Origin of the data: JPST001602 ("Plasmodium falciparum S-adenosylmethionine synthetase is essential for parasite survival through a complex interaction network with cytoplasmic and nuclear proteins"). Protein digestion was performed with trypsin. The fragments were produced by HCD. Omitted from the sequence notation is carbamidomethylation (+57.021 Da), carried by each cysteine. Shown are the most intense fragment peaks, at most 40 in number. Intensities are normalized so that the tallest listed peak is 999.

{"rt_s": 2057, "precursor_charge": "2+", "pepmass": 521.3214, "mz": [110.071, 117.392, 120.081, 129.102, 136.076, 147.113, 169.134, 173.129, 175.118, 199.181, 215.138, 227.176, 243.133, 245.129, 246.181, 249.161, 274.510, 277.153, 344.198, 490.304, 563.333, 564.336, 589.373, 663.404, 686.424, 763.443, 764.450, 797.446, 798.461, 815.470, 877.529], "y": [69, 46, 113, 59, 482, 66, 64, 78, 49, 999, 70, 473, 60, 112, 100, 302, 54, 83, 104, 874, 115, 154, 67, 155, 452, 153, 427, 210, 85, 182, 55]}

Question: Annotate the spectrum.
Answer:
147.113,y1+ +K
246.181,y2+ +V
490.304,y4+ +PF
589.373,y5+ +V
686.424,y6+ +P
815.470,y7+ +E
227.176,b2+ +LL
129.102,y1-H2O+
877.529,b8-H2O+
199.181,a2+
215.138,LE-CO internal
243.133,LE internal
245.129,PF internal
344.198,VPF internal
120.081,Imm-F

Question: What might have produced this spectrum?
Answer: LLEPVPFVK [99%]

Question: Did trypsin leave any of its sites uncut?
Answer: Missed cleavages: none.

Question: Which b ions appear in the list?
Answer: b2.